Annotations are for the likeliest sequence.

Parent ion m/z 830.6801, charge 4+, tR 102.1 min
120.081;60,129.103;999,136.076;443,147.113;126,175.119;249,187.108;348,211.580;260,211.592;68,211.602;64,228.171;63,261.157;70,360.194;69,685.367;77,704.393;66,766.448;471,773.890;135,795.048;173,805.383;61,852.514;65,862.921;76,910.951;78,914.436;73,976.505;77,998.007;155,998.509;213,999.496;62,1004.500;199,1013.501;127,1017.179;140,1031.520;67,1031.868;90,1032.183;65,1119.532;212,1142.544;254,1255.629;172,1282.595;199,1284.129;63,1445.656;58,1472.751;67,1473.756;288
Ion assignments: 129.103 [y(1)-H2O+]; 1142.544 [y(10)+]; 1255.629 [y(11)+]; 773.890 [y(27)++++]; 1013.501 [y(9)+]; 147.113 [y(1)+]; 976.505 [b(17)++]; 914.436 [y(8)+]; 261.157 [y(2)+]; 1031.520 [y(27)+++]; 228.171 [b(2)+]
Candidate sequences:
1. VKPSALRN(+0.98)TNRDQNLENLIEVNSHVSENK (prob. 20%)
2. VKPSALRNTNRDQN(+0.98)LENLIEVNSHVSENK (prob. 20%)
3. VKPSALRNTN(+0.98)RDQNLENLIEVNSHVSENK (prob. 20%)
4. VKPSALRNTNRDQNLEN(+0.98)LIEVNSHVSENK (prob. 15%)
Same sequence; the site is what is uncertain.

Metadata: The sample comes from Homo sapiens. Sample conditions: material: stimulated saliva; extract: LysC and trypsin digest; method: nano-LC C18 reversed phase, Q Exactive HF, top12 DDA HCD. The sample was digested using trypsin. Fragmentation = HCD.